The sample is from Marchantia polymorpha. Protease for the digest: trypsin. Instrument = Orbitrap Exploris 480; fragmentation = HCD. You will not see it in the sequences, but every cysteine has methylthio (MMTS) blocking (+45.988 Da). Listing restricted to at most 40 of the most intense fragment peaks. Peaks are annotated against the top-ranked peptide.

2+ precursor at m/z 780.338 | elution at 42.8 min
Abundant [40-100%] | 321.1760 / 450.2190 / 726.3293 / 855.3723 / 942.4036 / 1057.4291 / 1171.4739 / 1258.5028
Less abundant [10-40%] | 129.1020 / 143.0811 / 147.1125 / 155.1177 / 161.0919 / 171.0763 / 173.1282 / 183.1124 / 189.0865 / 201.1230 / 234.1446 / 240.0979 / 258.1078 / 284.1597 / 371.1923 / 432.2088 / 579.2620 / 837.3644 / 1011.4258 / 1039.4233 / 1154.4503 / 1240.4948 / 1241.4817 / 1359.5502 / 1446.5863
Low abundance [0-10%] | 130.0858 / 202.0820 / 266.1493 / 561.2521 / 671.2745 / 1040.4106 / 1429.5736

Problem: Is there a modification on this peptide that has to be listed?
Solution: Yes. Modification list: deamidation on N6.

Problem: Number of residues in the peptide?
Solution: The peptide has 14 residues.

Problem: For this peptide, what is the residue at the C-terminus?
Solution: Lysine, written K.

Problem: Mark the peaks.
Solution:
- 147.11: y1
- 234.14: y2
- 321.18: y3
- 450.22: y4
- 579.26: y5
- 726.33: y6
- 855.37: y7
- 942.40: y8
- 1057.43: y9
- 1171.47: y10
- 1258.50: y11
- 1359.55: y12
- 1446.59: y13
- 201.12: b2
- 129.10: y1-H2O
- 130.09: y1-NH3
- 432.21: y4-H2O
- 561.25: y5-H2O
- 837.36: y7-H2O
- 1039.42: y9-H2O
- 1040.41: y9-NH3
- 1154.45: y10-NH3
- 1240.49: y11-H2O
- 1241.48: y11-NH3
- 671.27: y12-H2O++
- 183.11: b2-H2O
- 284.16: b3-H2O
- 371.19: b4-H2O
- 173.13: a2
- 161.09: int. ST-CO
- 171.08: int. ST-H2O
- 189.09: int. ST
- 202.08: int. SN

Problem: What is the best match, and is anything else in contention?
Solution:
1. LSTSNN[+0.9840]SEFEESSK | 98%

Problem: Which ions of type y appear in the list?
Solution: y1, y2, y3, y4, y5, y6, y7, y8, y9, y10, y11, y12 and y13.